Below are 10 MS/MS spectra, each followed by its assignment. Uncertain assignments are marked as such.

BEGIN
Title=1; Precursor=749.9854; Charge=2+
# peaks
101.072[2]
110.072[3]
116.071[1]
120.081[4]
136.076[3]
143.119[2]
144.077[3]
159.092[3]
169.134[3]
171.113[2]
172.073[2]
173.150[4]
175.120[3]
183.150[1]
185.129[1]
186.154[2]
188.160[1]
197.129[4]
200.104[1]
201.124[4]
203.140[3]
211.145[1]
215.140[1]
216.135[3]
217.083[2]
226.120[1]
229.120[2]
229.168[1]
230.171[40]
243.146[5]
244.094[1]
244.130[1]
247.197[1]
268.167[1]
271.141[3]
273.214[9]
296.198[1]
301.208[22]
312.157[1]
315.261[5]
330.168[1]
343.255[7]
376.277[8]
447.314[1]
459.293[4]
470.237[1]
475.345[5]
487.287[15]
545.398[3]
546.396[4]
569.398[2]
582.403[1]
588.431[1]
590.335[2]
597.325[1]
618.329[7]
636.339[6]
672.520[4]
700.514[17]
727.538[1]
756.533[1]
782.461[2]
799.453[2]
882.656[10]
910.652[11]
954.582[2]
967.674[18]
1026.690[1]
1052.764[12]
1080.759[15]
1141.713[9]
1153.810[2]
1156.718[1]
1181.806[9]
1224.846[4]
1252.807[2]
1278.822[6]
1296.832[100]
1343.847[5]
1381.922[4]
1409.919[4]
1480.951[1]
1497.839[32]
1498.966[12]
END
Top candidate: [+229.1629]-IK[+229.1629]PIGLTDIA
Probability correct: 99%
Interpreted peaks: y2-H2O at 185.13, y2 at 203.14, intact tag at 230.17, int(PIG) at 268.17, int(LTD-H2O) at 312.16, a1 at 315.26, int(LTD) at 330.17, b1 at 343.26, b7-H2O++ at 582.40, int(PIGLTD) at 597.33, a2 at 672.52, b2 at 700.51, y8 at 799.45, a4 at 882.66, b4 at 910.65, b5 at 967.67, a6 at 1052.76, b6 at 1080.76, a7 at 1153.81, y9 at 1156.72, b7 at 1181.81, b8-H2O at 1278.82, b8 at 1296.83, a9 at 1381.92, b9 at 1409.92, parent at 1498.97

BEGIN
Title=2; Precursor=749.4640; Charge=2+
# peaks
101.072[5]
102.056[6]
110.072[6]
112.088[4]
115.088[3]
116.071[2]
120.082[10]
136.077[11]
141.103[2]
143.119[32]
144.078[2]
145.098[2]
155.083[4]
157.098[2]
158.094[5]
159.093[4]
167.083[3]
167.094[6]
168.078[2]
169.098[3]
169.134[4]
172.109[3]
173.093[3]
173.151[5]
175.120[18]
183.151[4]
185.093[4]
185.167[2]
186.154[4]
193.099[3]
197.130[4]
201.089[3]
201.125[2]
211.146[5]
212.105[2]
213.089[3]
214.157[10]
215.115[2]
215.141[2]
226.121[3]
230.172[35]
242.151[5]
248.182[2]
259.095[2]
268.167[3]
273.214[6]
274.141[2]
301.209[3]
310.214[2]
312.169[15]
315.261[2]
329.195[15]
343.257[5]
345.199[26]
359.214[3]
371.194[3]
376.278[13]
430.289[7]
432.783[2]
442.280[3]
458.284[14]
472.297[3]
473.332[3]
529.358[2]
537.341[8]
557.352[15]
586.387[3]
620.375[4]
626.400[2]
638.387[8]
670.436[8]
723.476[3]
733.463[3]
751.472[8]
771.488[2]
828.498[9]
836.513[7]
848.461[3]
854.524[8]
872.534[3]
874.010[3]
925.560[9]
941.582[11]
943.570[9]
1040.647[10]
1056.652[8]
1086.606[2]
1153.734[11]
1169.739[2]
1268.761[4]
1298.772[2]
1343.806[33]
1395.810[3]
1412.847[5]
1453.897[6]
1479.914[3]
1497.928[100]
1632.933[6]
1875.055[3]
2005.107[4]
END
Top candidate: [+229.1629]-DIVITTALIPGR
Probability correct: 99%
Interpreted peaks: R-NH3 immonium at 112.09, y1-NH3 at 158.09, y1 at 175.12, y2-NH3 at 215.12, intact tag at 230.17, int(IPG) at 268.17, int(TTA) at 274.14, y3-NH3 at 312.17, y3 at 329.20, b1 at 345.20, a2 at 430.29, y4 at 442.28, b2 at 458.28, a3 at 529.36, b3 at 557.35, y6 at 626.40, b4 at 670.44, b5 at 771.49, y8 at 828.50, b6-H2O at 854.52, b6 at 872.53, b7-H2O at 925.56, y9 at 941.58, b7 at 943.57, y10 at 1040.65, b8 at 1056.65, y11 at 1153.73, b9 at 1169.74, parent at 1497.93

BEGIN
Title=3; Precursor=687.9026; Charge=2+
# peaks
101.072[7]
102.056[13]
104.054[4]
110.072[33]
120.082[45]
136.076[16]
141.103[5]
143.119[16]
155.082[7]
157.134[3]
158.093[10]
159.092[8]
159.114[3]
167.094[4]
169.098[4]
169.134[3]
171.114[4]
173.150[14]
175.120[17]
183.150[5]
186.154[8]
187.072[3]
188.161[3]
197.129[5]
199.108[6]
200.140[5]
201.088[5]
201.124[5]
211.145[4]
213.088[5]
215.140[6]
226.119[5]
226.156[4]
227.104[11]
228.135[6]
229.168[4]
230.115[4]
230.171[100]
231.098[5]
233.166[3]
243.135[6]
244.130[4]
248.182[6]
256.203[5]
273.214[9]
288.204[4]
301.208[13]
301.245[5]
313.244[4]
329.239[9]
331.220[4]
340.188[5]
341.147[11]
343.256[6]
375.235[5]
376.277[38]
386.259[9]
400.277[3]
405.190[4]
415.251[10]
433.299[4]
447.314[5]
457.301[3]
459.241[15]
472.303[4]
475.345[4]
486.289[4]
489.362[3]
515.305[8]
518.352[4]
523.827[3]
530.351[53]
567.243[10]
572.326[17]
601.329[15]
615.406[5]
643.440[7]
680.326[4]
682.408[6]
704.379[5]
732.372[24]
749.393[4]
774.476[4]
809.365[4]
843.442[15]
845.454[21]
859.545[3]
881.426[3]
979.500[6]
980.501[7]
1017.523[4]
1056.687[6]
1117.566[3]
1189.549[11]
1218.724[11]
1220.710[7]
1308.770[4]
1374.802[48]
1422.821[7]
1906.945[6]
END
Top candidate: [+229.1629]-ANWMIPGK[+229.1629]
Probability correct: 99%
Interpreted peaks: M immonium at 104.05, W immonium at 159.09, intact tag at 230.17, a1 at 273.21, b1 at 301.21, y1 at 376.28, b2 at 415.25, y2 at 433.30, y3 at 530.35, b3 at 601.33, y4 at 643.44, a4 at 704.38, b4 at 732.37, y5 at 774.48, b5 at 845.45, parent at 1374.80

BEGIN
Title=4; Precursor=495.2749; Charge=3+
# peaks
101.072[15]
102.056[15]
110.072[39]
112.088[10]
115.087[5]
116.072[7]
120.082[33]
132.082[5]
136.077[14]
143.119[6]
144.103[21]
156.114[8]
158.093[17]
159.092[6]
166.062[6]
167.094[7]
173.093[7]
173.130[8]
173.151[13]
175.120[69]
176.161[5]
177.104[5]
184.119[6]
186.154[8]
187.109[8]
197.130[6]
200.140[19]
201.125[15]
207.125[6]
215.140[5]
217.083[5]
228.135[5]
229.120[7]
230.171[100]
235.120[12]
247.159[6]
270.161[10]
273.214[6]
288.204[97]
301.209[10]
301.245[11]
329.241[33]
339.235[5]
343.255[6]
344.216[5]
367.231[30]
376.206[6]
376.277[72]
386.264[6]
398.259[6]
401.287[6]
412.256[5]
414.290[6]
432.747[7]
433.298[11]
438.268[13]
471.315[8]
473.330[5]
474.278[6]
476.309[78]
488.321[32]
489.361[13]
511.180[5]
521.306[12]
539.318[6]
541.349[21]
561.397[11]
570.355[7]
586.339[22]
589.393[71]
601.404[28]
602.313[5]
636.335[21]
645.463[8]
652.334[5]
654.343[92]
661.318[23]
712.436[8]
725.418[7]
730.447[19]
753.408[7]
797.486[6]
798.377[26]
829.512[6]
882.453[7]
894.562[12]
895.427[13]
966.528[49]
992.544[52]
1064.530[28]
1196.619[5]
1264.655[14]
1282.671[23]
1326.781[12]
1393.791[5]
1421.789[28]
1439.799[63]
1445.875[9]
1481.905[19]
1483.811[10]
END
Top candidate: [+229.1629]-VFLPHEEDLR
Probability correct: 99%
Interpreted peaks: E immonium at 102.06, H immonium at 110.07, R-NH3 immonium at 112.09, F immonium at 120.08, y1-NH3 at 158.09, y1 at 175.12, intact tag at 230.17, y2 at 288.20, a1 at 301.25, b1 at 329.24, b5++ at 412.26, b2 at 476.31, int(HEED) at 511.18, a3 at 561.40, b3 at 589.39, y5 at 661.32, y6 at 798.38, y7 at 895.43, b8 at 1196.62, parent at 1483.81

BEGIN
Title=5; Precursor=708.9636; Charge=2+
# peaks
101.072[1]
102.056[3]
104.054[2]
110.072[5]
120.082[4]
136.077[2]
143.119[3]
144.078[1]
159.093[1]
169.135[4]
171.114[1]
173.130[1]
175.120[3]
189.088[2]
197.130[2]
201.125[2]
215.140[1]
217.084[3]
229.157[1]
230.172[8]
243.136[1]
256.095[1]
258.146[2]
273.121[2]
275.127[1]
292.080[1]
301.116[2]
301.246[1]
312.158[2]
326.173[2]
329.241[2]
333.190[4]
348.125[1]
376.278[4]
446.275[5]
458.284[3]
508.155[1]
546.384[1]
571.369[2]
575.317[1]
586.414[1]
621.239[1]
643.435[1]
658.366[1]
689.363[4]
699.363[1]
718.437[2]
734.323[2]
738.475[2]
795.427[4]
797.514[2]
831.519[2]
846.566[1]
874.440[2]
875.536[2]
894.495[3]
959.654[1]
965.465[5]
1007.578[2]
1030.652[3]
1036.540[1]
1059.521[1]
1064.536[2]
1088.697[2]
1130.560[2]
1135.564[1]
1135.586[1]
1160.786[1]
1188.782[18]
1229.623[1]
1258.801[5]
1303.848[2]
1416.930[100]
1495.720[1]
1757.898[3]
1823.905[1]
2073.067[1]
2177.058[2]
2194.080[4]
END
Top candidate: [+229.1629]-VEIFLK[+229.1629]PI
Probability correct: 80%
Interpreted peaks: E immonium at 102.06, F immonium at 120.08, y2 at 229.16, intact tag at 230.17, a1 at 301.25, b1 at 329.24, b2 at 458.28, b3 at 571.37, y3 at 586.41, b4 at 718.44, b5 at 831.52, y5 at 846.57, y6 at 959.65, y7 at 1088.70, a6 at 1160.79, b6 at 1188.78, parent at 1416.93

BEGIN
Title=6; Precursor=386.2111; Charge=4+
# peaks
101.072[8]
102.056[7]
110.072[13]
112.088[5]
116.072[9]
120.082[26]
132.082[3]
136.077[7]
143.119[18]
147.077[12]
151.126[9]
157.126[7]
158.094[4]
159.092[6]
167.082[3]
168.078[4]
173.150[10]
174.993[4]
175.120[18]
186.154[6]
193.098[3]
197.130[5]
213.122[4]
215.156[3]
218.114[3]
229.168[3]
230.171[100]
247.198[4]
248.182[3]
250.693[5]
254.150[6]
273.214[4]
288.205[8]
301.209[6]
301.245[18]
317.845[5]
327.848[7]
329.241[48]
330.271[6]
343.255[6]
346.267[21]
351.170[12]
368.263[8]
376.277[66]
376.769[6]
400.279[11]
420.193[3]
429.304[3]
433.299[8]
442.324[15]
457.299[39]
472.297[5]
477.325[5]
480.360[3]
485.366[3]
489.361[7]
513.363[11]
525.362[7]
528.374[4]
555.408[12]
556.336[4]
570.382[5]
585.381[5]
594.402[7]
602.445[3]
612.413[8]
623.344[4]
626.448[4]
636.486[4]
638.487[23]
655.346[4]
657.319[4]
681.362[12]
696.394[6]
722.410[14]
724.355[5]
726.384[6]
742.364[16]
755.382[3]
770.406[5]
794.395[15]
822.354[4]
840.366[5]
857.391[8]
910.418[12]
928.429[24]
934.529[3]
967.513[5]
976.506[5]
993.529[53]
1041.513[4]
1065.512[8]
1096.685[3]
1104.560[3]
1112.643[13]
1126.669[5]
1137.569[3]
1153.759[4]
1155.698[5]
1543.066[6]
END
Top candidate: [+229.1629]-VQIADVGDTK[+229.1629] and a calcium ion in place of two protons (+37.947 Da), position not fixed by the fragments
Probability correct: 90%
Interpreted peaks: Q immonium at 101.07, intact tag at 230.17, a1 at 301.25, b1 at 329.24, y1 at 376.28, a2 at 429.30, b2 at 457.30, y2 at 477.33, b3 at 570.38, b5 at 794.40, b8 at 1065.51

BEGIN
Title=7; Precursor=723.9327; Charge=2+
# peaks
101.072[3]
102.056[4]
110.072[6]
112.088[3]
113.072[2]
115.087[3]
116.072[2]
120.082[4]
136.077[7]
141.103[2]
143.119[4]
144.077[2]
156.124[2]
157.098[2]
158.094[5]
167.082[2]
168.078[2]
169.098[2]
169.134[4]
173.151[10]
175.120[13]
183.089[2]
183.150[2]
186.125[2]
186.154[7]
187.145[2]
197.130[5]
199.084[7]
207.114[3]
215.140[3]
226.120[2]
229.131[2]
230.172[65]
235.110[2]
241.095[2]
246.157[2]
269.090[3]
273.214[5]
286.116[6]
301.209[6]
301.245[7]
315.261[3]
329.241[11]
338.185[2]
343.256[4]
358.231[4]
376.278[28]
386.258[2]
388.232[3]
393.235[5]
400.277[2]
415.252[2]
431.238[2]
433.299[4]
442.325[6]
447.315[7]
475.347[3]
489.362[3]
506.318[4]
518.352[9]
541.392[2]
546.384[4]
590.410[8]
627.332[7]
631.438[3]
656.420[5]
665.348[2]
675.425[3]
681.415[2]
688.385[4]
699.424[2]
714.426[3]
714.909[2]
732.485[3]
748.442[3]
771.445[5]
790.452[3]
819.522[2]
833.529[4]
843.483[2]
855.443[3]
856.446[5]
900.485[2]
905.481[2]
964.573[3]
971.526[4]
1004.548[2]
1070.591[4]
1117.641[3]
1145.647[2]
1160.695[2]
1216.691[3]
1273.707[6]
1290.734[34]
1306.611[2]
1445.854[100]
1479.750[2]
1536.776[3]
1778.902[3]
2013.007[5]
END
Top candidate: [+229.1629]-VLVDDEAVK[+229.1629] at M+1
Probability correct: 99%
Interpreted peaks: E immonium at 102.06, intact tag at 230.17, a1 at 301.25, b1 at 329.24, y1 at 376.28, b2 at 442.33, y2 at 475.35, b3 at 541.39, y3 at 546.38, b4 at 656.42, y4 at 675.43, parent-H2O++ at 714.43, b5 at 771.45, y5 at 790.45, b6 at 900.49, y6 at 905.48, b7 at 971.53, y7 at 1004.55, b8 at 1070.59, y8 at 1117.64

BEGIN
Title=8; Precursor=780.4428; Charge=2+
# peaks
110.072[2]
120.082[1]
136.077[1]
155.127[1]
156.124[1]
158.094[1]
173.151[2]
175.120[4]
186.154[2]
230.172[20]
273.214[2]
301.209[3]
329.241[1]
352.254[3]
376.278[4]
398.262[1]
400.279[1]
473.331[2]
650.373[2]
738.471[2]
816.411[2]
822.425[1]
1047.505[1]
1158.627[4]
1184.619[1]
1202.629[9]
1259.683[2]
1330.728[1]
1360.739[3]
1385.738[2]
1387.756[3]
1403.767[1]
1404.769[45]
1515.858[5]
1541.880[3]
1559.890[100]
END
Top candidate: not identified

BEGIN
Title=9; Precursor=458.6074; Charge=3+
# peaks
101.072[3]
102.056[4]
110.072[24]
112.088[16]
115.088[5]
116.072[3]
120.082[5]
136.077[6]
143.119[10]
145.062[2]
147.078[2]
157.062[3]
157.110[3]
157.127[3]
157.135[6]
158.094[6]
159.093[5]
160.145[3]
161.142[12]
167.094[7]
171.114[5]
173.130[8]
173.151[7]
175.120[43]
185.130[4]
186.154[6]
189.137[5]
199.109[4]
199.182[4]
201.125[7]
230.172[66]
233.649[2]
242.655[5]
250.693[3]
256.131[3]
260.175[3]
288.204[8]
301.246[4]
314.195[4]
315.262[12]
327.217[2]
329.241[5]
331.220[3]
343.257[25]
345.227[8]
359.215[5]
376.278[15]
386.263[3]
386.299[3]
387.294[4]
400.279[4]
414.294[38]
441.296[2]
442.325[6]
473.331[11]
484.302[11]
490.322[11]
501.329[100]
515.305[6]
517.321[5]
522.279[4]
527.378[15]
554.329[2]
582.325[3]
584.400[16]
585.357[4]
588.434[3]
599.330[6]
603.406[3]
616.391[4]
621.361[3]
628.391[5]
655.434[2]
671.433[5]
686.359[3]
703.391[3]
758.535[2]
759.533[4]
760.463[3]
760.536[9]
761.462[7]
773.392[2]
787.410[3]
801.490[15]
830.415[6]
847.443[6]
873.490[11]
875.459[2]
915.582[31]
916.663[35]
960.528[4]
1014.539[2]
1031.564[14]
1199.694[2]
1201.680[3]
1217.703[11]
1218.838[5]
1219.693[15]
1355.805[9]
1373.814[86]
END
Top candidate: [+229.1629]-IALGSSDGLRR
Probability correct: 99%
Interpreted peaks: R-NH3 immonium at 112.09, y1-H2O at 157.11, y1-NH3 at 158.09, y1 at 175.12, intact tag at 230.17, y4-NH3++ at 242.66, y2-NH3 at 314.20, a1 at 315.26, int(GLR) at 327.22, y2 at 331.22, b1 at 343.26, a2 at 386.30, b2 at 414.29, y4-NH3 at 484.30, y4 at 501.33, b3 at 527.38, b4 at 584.40, y5-NH3 at 599.33, b5 at 671.43, y6-NH3 at 686.36, y6 at 703.39, y7-NH3 at 773.39, y8-NH3 at 830.42, y8 at 847.44, b7 at 873.49, y9 at 960.53, y10-NH3 at 1014.54, y10 at 1031.56, b10 at 1199.69, parent at 1373.81

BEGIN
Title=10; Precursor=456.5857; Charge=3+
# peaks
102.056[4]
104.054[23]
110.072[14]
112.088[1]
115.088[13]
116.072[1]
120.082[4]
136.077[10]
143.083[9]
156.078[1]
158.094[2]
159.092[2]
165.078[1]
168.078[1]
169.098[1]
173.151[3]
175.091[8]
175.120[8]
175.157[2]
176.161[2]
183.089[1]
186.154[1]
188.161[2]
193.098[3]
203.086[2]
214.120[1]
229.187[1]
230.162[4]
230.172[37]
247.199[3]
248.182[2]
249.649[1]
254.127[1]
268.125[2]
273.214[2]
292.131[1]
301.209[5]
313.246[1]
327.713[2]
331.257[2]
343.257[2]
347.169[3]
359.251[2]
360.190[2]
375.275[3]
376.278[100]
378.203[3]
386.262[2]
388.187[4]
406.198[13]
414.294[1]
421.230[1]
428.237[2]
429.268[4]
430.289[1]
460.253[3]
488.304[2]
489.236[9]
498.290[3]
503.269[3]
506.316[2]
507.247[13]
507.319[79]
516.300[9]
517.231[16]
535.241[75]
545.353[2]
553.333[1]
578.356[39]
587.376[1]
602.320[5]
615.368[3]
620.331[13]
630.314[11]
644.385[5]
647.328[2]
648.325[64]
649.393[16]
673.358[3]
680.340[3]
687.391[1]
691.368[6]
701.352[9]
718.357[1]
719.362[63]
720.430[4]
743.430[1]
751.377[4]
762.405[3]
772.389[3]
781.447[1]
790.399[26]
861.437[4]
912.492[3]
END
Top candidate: [+229.1629]-AQSVAGYLGDR at M+2
Probability correct: 90%
Interpreted peaks: R-NH3 immonium at 112.09, Y immonium at 136.08, y1-NH3 at 158.09, y1 at 175.12, intact tag at 230.17, a1 at 273.21, b1 at 301.21, y3 at 347.17, b2 at 429.27, y4 at 460.25, a3 at 488.30, b3-H2O at 498.29, b3 at 516.30, a4 at 587.38, b4 at 615.37, y6 at 680.34, b6 at 743.43, y7 at 751.38

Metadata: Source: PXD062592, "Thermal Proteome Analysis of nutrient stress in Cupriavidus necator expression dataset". Organism(s): Cupriavidus necator H16. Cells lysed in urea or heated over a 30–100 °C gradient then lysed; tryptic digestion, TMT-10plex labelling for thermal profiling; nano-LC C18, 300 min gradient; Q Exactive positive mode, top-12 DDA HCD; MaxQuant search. Enzyme used for proteolysis: trypsin. Instrument of acquisition: Q Exactive. Fragments with a clear isotope pattern were recalculated as singly charged ions.